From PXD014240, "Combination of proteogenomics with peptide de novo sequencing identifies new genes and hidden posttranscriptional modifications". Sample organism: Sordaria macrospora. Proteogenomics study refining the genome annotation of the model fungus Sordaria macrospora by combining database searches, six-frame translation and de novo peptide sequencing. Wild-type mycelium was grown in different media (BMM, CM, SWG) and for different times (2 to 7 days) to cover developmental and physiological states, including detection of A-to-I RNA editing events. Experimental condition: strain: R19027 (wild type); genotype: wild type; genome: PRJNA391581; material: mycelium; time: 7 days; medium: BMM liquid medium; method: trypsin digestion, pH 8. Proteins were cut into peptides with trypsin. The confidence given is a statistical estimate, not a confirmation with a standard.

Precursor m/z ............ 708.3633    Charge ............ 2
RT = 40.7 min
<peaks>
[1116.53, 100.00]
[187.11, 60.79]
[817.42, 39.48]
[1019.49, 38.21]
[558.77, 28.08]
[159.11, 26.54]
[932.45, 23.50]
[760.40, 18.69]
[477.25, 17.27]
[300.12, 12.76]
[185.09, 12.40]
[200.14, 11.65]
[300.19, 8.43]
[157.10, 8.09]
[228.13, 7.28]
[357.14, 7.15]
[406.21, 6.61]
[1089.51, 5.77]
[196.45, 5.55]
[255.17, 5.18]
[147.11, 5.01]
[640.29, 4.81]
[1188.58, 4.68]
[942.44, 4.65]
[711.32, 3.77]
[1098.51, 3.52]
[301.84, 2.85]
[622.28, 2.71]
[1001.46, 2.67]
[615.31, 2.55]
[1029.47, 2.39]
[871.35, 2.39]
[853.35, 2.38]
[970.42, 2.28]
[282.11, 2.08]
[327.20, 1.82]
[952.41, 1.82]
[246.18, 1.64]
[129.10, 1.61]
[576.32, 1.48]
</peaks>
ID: NIVFDATEEHLK - 90%
Modifications: none; Elemental formula: C63H98N16O21; Monoisotopic mass: 1414.7092 Da; Mass error: +2.0 ppm; Share of listed intensity explained: 17%; Bond coverage: 5 of 11; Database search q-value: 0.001; Taxon: Sordaria macrospora; Order not fixed by the main ion series: N1-I2, D5-E9, H10-L11
Annotated peaks:
b9	1019.49
a2	200.14
b2	228.13
y9	1089.51
y1	147.11
y10	1188.58
y8	942.44
b9-H2O	1001.46
b3	327.20
y1-H2O	129.10